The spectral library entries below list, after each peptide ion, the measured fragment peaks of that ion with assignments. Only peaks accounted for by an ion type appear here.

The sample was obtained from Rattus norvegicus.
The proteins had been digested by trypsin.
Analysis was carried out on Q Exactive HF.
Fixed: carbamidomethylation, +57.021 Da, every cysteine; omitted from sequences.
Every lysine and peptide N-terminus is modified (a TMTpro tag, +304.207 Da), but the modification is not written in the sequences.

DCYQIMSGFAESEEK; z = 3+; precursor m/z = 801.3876
120.081 24 Imm-F
136.076 24 Imm-Y
177.102 3 int GF-CO
199.071 2 int ES-H2O
201.087 4 int AE
205.097 2 int GF
217.082 3 int ES
292.129 6 int YQ
305.214 6 tag ion
363.166 2 int SGFA
420.241 5 b_1
451.320 32 y_1
562.352 6 y_2-H2O
580.272 24 b_2
580.362 27 y_2
691.395 4 y_3-H2O
709.406 14 y_3
715.340 7 a_3
743.335 28 b_3
778.427 4 y_4-H2O
796.438 31 y_4
843.399 7 a_4
871.394 100 b_4
907.468 6 y_5-H2O
925.480 16 y_5
956.482 6 a_5
978.508 2 y_6-H2O
984.478 59 b_5
996.517 12 y_6
1115.519 16 b_6
1184.540 4 b_7-H2O
1200.608 4 y_8
1202.549 5 b_7
1241.562 8 b_8-H2O
1259.572 11 b_8
1287.638 5 y_9
1406.639 3 b_9
Confidence: 0.99

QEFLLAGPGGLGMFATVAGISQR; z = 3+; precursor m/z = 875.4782
120.081 14 Imm-F
155.081 9 int GP
175.119 9 y_1
212.103 21 int GPG
269.125 9 int GPGG
283.140 3 int AGPG
303.178 3 y_2
325.187 4 int PGGL
373.183 4 y_3-NH3
382.209 10 int PGGLG
390.210 16 y_3
433.273 8 b_1
513.248 2 int PGGLGM
560.315 27 y_5
562.316 21 b_2
631.353 33 y_6
681.389 7 a_3
709.384 57 b_3
730.421 18 y_7
794.473 8 a_4
804.457 3 b_4-H2O
822.468 100 b_4
831.468 35 y_8
884.494 2 y_9-H2O
902.505 46 y_9
907.558 6 a_5
935.552 79 b_5
1006.590 89 b_6
1031.561 3 y_10-H2O
1049.574 53 y_10
1063.611 74 b_7
1180.614 20 y_11
1199.674 6 b_9-H2O
1217.686 7 b_9
1237.636 80 y_12
1256.696 4 b_10-H2O
1274.707 16 b_10
1350.721 11 y_13
1387.792 7 b_11
1407.742 9 y_14
1426.801 8 b_12-H2O
1444.813 9 b_12
1464.763 8 y_15
1543.806 3 y_16-H2O
1561.815 15 y_16
1689.874 5 y_18
Confidence: 0.99